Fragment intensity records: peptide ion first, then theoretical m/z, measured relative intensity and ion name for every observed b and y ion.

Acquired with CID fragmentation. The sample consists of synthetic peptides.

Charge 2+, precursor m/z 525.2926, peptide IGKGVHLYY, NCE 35
434.756; 1000 [b8++]
705.441; 540 [b7]
345.145; 390 [y2]
592.357; 260 [b6]
595.287; 200 [y4]
353.224; 190 [b7++]
455.298; 170 [b5]
468.751; 130 [y8++]
868.504; 130 [b8]
440.240; 110 [y7++]
751.377; 110 [y6]
936.494; 80 [y8]
182.081; 70 [y1]
299.208; 40 [b3]
458.229; 40 [y3]
879.472; 40 [y7]
171.113; 20 [b2]
296.682; 20 [b6++]
356.229; 20 [b4]
376.192; 10 [y6++]
694.356; 10 [y5]

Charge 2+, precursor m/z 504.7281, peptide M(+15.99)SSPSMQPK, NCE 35
687.349; 1000 [y6]
774.381; 770 [y7]
235.075; 660 [b2]
244.166; 290 [y2]
322.107; 240 [b3]
765.291; 160 [b7]
862.343; 150 [b8]
372.224; 110 [y3]
590.297; 110 [y5]
861.413; 110 [y8]
344.178; 100 [y6++]
419.159; 100 [b4]
431.210; 100 [y8++]
387.694; 90 [y7++]
637.232; 50 [b6]
147.113; 40 [y1]
295.652; 20 [y5++]
252.136; 10 [y4++]

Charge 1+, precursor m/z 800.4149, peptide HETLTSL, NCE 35
582.288; 1000 [b5]
669.320; 939 [b6]
481.241; 626 [b4]
267.109; 556 [b2]
368.156; 344 [b3]
534.313; 202 [y5]
320.182; 101 [y3]
663.356; 81 [y6]
433.266; 51 [y4]

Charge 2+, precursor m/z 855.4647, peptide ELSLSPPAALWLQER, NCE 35
1180.647; 1000 [y10]
590.827; 620 [y10++]
1267.679; 200 [y11]
731.383; 140 [y5]
530.282; 100 [b5]
545.304; 70 [y4]
634.343; 70 [y11++]
734.401; 70 [y13++]
844.468; 70 [y6]
1083.595; 70 [y9]
915.505; 50 [y7]
979.546; 40 [b10]
330.166; 30 [b3]
432.220; 30 [y3]
627.335; 20 [b6]
690.885; 20 [y12++]
795.425; 20 [b8]
1165.625; 20 [b11]
443.250; 10 [b4]
542.301; 10 [y9++]
724.388; 10 [b7]
986.542; 10 [y8]
1380.763; 10 [y12]

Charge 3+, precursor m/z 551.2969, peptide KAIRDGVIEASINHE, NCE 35
762.394; 1000 [y14++]
752.915; 910 [b14++]
670.315; 890 [y6]
599.278; 700 [y5]
799.358; 650 [y7]
527.306; 610 [b10++]
491.788; 580 [b9++]
427.266; 560 [b8++]
684.386; 400 [b13++]
740.441; 330 [b7]
726.876; 260 [y13++]
399.162; 250 [y3]
570.822; 250 [b11++]
512.246; 220 [y4]
370.724; 190 [b7++]
456.725; 180 [y8++]
469.325; 170 [b4]
853.525; 160 [b8]
285.119; 140 [y2]
627.364; 140 [b12++]
912.442; 120 [y8]
400.183; 100 [y7++]
292.679; 80 [b5++]
300.143; 60 [y5++]
584.352; 60 [b5]
982.568; 50 [b9]
235.166; 40 [b4++]
321.190; 40 [b6++]
534.770; 40 [y10++]
1068.532; 40 [y10]
200.139; 30 [b2]
335.661; 30 [y6++]
506.259; 30 [y9++]
641.373; 30 [b6]
313.223; 20 [b3]
1053.605; 10 [b10]

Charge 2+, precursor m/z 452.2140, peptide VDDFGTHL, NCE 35
689.325; 1000 [y6]
427.230; 580 [y4]
215.103; 430 [b2]
330.130; 300 [b3]
574.298; 280 [y5]
804.352; 280 [y7]
386.667; 180 [b7++]
477.198; 110 [b4]
772.326; 110 [b7]
370.208; 60 [y3]
269.161; 50 [y2]
345.166; 40 [y6++]
402.680; 40 [y7++]
132.102; 20 [y1]
534.219; 20 [b5]
635.267; 20 [b6]

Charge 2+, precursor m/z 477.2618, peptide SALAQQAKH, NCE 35
471.256; 1000 [b5]
398.227; 300 [y7++]
682.363; 190 [y6]
156.077; 180 [y1]
272.160; 110 [b3]
399.727; 110 [b8++]
670.352; 110 [b7]
355.209; 90 [y3]
284.172; 80 [y2]
343.198; 70 [b4]
599.315; 70 [b6]
341.685; 60 [y6++]
795.447; 50 [y7]
159.076; 40 [b2]
242.137; 20 [y4++]
433.746; 20 [y8++]
611.326; 20 [y5]
798.447; 20 [b8]
306.167; 10 [y5++]